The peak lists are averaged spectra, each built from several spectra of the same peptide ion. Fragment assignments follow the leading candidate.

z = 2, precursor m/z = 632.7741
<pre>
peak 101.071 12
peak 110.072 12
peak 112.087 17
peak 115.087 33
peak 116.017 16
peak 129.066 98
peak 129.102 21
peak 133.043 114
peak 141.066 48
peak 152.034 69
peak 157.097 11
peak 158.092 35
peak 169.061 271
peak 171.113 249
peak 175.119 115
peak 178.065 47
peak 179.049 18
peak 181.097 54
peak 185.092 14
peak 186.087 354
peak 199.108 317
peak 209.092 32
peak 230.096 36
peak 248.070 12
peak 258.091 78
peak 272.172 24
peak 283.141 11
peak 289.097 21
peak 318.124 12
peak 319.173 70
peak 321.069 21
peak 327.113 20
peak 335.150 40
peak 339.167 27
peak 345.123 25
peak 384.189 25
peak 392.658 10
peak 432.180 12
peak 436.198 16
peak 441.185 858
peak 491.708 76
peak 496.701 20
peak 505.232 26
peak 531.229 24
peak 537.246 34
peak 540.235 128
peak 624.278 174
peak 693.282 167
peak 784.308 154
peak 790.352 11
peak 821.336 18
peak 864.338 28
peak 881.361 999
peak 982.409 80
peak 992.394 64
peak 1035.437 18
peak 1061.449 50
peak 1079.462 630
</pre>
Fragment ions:
m/z 101.071: imm. Q
m/z 112.087: imm. R-NH3
m/z 133.043: imm. C(cam)
m/z 158.092: a2
m/z 169.061: b2-NH3
m/z 171.113: internal PT-CO
m/z 175.119: y1
m/z 181.097: internal PT-H2O
m/z 186.087: b2
m/z 199.108: internal PT
m/z 230.096: internal PC[Carbamidomethyl]-CO
m/z 248.070: internal C[Carbamidomethyl]S
m/z 258.091: internal PC[Carbamidomethyl]
m/z 283.141: b3
m/z 318.124: y2-NH3
m/z 327.113: internal PC[Carbamidomethyl]S-H2O
m/z 335.150: y2
m/z 345.123: internal PC[Carbamidomethyl]S
m/z 384.189: b4
m/z 392.658: y6 2+
m/z 432.180: y7-H2O 2+
m/z 436.198: y3
m/z 441.185: y7 2+
m/z 491.708: y8 2+
m/z 531.229: y9-H2O 2+
m/z 537.246: y4
m/z 540.235: y9 2+
m/z 624.278: y5
m/z 784.308: y6
m/z 864.338: y7-NH3
m/z 881.361: y7
m/z 982.409: y8
m/z 1061.449: y9-H2O
m/z 1079.462: y9
Candidates, best first:
- GQPTPC[Carbamidomethyl]STTC[Carbamidomethyl]R (confidence 0.99)
Modifications: carbamidomethylation on C6 and carbamidomethylation on C10 | Molecular formula: C48H81N17O19S2 | Share of listed intensity explained: 85% | Cleavages seen: 9 of 10 | Residues the ladder does not order: G1-Q2

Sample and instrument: The sample comes from Homo sapiens. Precursors were fragmented using HCD.